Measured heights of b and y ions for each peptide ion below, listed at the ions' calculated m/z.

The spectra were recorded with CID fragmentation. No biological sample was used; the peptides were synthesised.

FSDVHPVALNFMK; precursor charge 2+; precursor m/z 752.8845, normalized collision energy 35
235.11	1	b2+
278.15	2	y2+
342.16	1	b6++
350.13	4	b3+
425.22	2	y3+
427.21	2	b8++
449.20	2	b4+
460.26	4	y8++
528.79	9	y9++
539.26	4	y4+
578.32	11	y10++
586.26	40	b5+
614.31	3	b11++
635.83	10	y11++
652.35	8	y5+
679.35	7	y12++
679.83	7	b12++
683.31	2	b6+
723.39	9	y6+
782.38	4	b7+
822.45	4	y7+
853.42	4	b8+
919.51	100	y8+
966.50	5	b9+
1056.57	21	y9+
1080.55	2	b10+
1155.63	2	y10+
1227.62	7	b11+
1270.66	1	y11+
1357.69	3	y12+
1358.66	9	b12+

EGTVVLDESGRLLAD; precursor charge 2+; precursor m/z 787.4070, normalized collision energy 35
288.12	2	b3+
318.17	3	y3+
366.21	1	y7++
387.19	2	b4+
431.25	4	y4+
486.26	5	b5+
488.24	1	y9++
572.29	18	b11++
587.35	4	y5+
594.32	3	y11++
599.34	5	b6+
628.83	59	b12++
644.37	10	y6+
685.37	35	b13++
694.38	7	y13++
714.37	10	b7+
720.89	87	b14++
722.89	6	y14++
731.40	100	y7+
843.41	4	b8+
860.45	5	y8+
930.44	7	b9+
975.47	15	y9+
987.46	3	b10+
1088.56	16	y10+
1143.56	12	b11+
1187.63	8	y11+
1256.65	13	b12+
1286.70	1	y12+
1369.73	4	b13+
1440.77	1	b14+
1444.76	1	y14+

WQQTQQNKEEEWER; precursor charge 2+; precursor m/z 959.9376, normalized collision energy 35
304.16	5	y2+
315.15	19	b2+
443.20	12	b3+
490.24	60	y3+
503.24	1	y7++
544.25	8	b4+
586.28	1	b9++
619.28	68	y4+
624.29	2	y9++
672.31	9	b5+
688.32	2	y10++
738.84	23	y11++
748.33	79	y5+
800.37	13	b6+
802.87	100	y12++
808.36	3	b12++
866.90	30	y13++
872.88	24	b13++
877.37	99	y6+
914.41	8	b7+
1005.46	43	y7+
1042.51	15	b8+
1119.51	81	y8+
1171.55	27	b9+
1247.57	68	y9+
1300.59	37	b10+
1375.62	46	y10+
1429.63	37	b11+
1476.67	66	y11+
1604.73	31	y12+
1615.71	6	b12+
1732.79	1	y13+
1744.76	21	b13+

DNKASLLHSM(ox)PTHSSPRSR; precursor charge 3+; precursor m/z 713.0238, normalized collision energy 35
215.11	1	b4++
230.08	1	b2+
258.16	1	y4++
262.15	2	y2+
301.67	1	y5++
315.17	1	b6++
345.19	2	y6++
358.17	4	b3+
371.71	1	b7++
413.72	3	y7++
418.25	1	y3+
429.21	11	b4+
440.24	1	b8++
464.24	1	y8++
512.77	16	y9++
515.30	2	y4+
516.24	4	b5+
557.27	1	b10++
586.29	8	y10++
602.34	3	y5+
605.80	1	b11++
629.80	21	y11++
656.32	10	b12++
689.37	14	y6+
698.33	32	y12++
742.41	6	b7+
754.87	37	y13++
768.37	3	b14++
811.41	21	y14++
811.88	21	b15++
826.43	5	y7+
854.93	89	y15++
860.41	2	b16++
879.47	7	b8+
890.45	100	y16++
927.48	1	y8+
938.46	3	b17++
954.50	12	y17++
966.50	2	b9+
981.98	3	b18++
1011.52	1	y18++
1024.53	1	y9+
1113.54	2	b10+
1171.56	1	y10+
1210.59	1	b11+
1258.60	1	y11+
1311.64	1	b12+
1448.70	1	b13+
1535.73	1	b14+
1621.82	1	y14+

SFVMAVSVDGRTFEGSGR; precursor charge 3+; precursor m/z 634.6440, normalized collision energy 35
232.14	1	y2+
235.11	15	b2+
253.12	1	y5++
319.17	1	y3+
326.66	2	y6++
334.18	13	b3+
376.19	12	y4+
377.18	3	y7++
455.23	3	y8++
465.22	5	b4+
483.74	23	y9++
505.24	17	y5+
536.25	14	b5+
541.25	20	y10++
575.29	11	b11++
590.79	18	y11++
625.81	30	b12++
652.30	6	y6+
683.84	29	y13++
699.35	8	b13++
719.36	46	y14++
722.35	6	b7+
753.35	8	y7+
763.87	6	b14++
784.88	75	y15++
792.38	2	b15++
821.42	4	b8+
834.41	100	y16++
907.95	1	y17++
909.45	2	y8+
936.45	3	b9+
966.48	1	y9+
993.47	2	b10+
1081.50	1	y10+
1149.57	1	b11+
1250.62	1	b12+
1397.69	1	b13+

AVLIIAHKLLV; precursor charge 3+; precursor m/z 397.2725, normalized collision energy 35
118.09	1	y1+
171.11	6	b2+
231.17	1	y2+
284.20	1	b3+
305.21	1	y5++
340.73	2	y6++
344.25	1	y3+
453.81	6	y8++
472.35	1	y4+
480.32	1	b9++
510.35	100	y9++
510.36	100	b5+
536.87	1	b10++
559.89	1	y10++
581.40	1	b6+
609.41	1	y5+
680.45	1	y6+
793.53	1	y7+
959.64	1	b9+

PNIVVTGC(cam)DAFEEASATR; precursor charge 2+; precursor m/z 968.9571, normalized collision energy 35
276.17	1	y2+
325.19	25	b3+
347.20	4	y3+
424.26	27	b4+
434.24	12	y4+
491.24	1	y9++
505.27	12	y5+
523.32	24	b5+
624.37	14	b6+
628.76	1	y11++
634.32	18	y6+
657.27	1	y12++
681.39	6	b7+
757.33	4	y14++
763.36	18	y7+
806.87	2	y15++
841.42	5	b8+
863.41	2	y16++
910.43	20	y8+
920.43	2	y17++
956.45	10	b9+
981.46	20	y9+
1027.49	7	b10+
1096.49	16	y10+
1174.56	7	b11+
1256.52	21	y11+
1303.60	7	b12+
1313.54	70	y12+
1414.59	100	y13+
1432.64	6	b13+
1503.68	6	b14+
1513.66	50	y14+
1590.71	2	b15+
1612.73	15	y15+
1661.75	1	b16+
1725.81	2	y16+
1762.80	2	b17+
1839.85	1	y17+

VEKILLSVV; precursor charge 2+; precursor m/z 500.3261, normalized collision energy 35
217.15	14	y2+
229.12	16	b2+
304.19	25	y3+
348.74	1	b6++
357.21	7	b3+
386.27	1	y7++
392.25	3	b7++
417.27	37	y4+
441.79	100	b8++
450.79	1	y8++
470.30	10	b4+
530.35	8	y5+
583.38	49	b5+
643.44	8	y6+
696.47	73	b6+
771.53	40	y7+
783.50	26	b7+
882.57	40	b8+
900.58	4	y8+

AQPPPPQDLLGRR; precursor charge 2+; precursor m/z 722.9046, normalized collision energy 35
297.16	1	b3+
331.22	1	y2+
365.22	1	y6++
388.24	1	y3+
394.21	1	b4+
429.25	1	y7++
491.26	1	b5+
501.33	1	y4+
526.30	16	y9++
574.83	5	y10++
614.41	56	y5+
623.36	100	y11++
687.39	4	y12++
716.37	1	b7+
729.44	1	y6+
831.40	2	b8+
857.50	1	y7+
944.48	1	b9+
954.55	1	y8+
1051.60	3	y9+
1057.57	1	b10+
1114.59	1	b11+
1148.65	4	y10+
1245.71	4	y11+
1270.69	4	b12+
1373.76	1	y12+

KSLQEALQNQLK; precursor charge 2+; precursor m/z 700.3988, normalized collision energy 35
216.13	3	b2+
260.20	14	y2+
329.18	10	b6++
329.22	10	b3+
372.22	3	y6++
385.72	1	b7++
388.26	7	y3+
407.74	1	y7++
449.75	2	b8++
457.28	8	b4+
472.26	1	y8++
502.30	44	y4+
506.77	9	b9++
536.29	4	y9++
570.80	33	b10++
586.32	21	b5+
592.84	4	y10++
627.35	11	b11++
630.36	44	y5+
636.35	8	y11++
657.36	31	b6+
743.44	64	y6+
770.44	49	b7+
814.48	100	y7+
898.50	44	b8+
943.52	91	y8+
1012.54	19	b9+
1071.58	44	y9+
1140.60	30	b10+
1184.66	38	y10+
1253.68	42	b11+
1271.70	81	y11+

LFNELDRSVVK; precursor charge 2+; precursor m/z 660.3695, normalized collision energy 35
246.18	21	y2+
261.16	8	b2+
345.25	3	y3+
352.21	1	y6++
375.20	7	b3+
408.75	1	y7++
432.28	11	y4+
444.73	2	b7++
473.27	4	y8++
488.25	6	b8++
504.25	13	b4+
530.29	54	y9++
537.78	5	b9++
587.32	4	b10++
588.38	94	y5+
603.83	41	y10++
617.33	9	b5+
703.41	22	y6+
732.36	27	b6+
816.49	29	y7+
888.46	9	b7+
945.54	15	y8+
975.49	10	b8+
1059.58	32	y9+
1074.56	95	b9+
1173.63	100	b10+
1206.65	2	y10+

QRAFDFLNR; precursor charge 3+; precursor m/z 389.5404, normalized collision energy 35
143.09	1	b2++
145.08	1	y2++
175.12	4	y1+
201.63	12	y3++
252.14	5	b4++
275.16	50	y4++
285.17	3	b2+
289.16	100	y2+
309.65	33	b5++
332.67	9	y5++
356.20	6	b3+
402.25	95	y3+
406.21	1	y6++
439.73	31	b7++
441.73	1	y7++
496.75	2	b8++
503.27	14	b4+
519.78	3	y8++
549.31	44	y4+
618.30	35	b5+
664.34	7	y5+
765.37	14	b6+
811.41	1	y6+
878.45	1	b7+
882.45	1	y7+

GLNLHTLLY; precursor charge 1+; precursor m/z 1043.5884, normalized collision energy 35
295.17	1	y2+
398.24	1	b4+
408.25	1	y3+
509.30	1	y4+
535.30	9	b5+
636.35	16	b6+
646.36	6	y5+
749.43	43	b7+
759.44	2	y6+
862.51	100	b8+
873.48	2	y7+
986.57	1	y8+